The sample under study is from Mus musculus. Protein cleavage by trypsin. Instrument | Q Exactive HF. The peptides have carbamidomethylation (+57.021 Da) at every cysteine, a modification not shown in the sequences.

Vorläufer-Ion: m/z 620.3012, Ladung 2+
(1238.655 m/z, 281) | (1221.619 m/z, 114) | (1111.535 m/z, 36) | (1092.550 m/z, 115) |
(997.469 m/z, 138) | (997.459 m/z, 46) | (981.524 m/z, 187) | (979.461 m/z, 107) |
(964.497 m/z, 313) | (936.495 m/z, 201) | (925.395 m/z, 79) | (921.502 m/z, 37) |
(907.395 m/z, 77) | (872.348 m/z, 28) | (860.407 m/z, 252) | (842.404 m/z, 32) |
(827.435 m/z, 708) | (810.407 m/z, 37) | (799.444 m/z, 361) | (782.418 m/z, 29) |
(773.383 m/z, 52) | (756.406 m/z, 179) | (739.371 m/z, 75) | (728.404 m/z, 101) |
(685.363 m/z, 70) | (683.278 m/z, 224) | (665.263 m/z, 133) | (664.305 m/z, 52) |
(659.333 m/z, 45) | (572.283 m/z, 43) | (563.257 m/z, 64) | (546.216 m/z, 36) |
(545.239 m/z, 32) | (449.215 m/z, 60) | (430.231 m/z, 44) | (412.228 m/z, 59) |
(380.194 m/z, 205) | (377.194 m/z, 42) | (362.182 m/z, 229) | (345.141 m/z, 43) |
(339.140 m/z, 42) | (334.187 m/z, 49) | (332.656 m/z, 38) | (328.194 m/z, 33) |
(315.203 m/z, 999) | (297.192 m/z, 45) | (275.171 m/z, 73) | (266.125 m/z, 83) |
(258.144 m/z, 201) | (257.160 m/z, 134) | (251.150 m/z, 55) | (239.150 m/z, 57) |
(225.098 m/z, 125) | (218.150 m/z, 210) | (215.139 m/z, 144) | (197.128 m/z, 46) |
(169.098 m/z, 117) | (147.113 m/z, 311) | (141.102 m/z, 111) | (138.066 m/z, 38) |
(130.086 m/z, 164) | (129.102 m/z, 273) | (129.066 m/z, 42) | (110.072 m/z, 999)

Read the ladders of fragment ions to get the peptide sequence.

With a charge of 2+, the precursor at m/z 620.3012 amounts to 1238.588 Da as a neutral molecule.

Reading the y ions from the C-terminus, with water plus a proton (19.018) as the start:
y1 147.113: +128.095 = K
y2 218.150: +71.037 = A
y3 315.203: +97.053 = P
y4 430.231: +115.028 = D
y6 659.333: +229.102 = maybe Q + T; order not shown
y7 773.383: +114.050 = N
y8 860.407: +87.024 = S
y9 997.469: +137.062 = H
MH+ exceeds the last y ion by 242.13, corresponding to maybe E + L/I, or K + N; order not shown

We read the b series from the N-terminus, starting from a proton (1.007):
b(n) 380.194: +379.187 = a gap (residues unknown)
b(n) 925.395: +545.201 = a gap (residues unknown)
The whole peptide (MH+ - H2O) lies 296.19 above the last b ion, matching a gap (residues unknown)

Combined: {242.13}HSN{229.102}DPAK. These steps give only the mass of each gap.

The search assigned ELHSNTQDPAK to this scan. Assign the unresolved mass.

The gap of 242.13 is EL, calculated 242.127.
The gap of 229.102 is TQ, calculated 229.106.
Whole peptide: calculated 1238.589 Da, measured 1238.588.

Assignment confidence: very strong, 99%
Identified fragments:
315.203 → y3
110.072 → H immonium
147.113 → y1
129.102 → y1-H2O
860.407 → y8
362.182 → b3-H2O
218.150 → y2
380.194 → b3
130.086 → y1-NH3
215.139 → a2
997.469 → y9
225.098 → internal HS
169.098 → internal PA
1092.550 → y10-H2O
141.102 → internal PA-CO
979.461 → y9-H2O
925.395 → b8
907.395 → b8-H2O
563.257 → b5-H2O
449.215 → b4-H2O
251.150 → internal LH
773.383 → y7
664.305 → b6-H2O
297.192 → y3-H2O
659.333 → y6
430.231 → y4
345.141 → internal TQD
339.140 → internal HSN
332.656 → b6-H2O++
842.404 → y8-H2O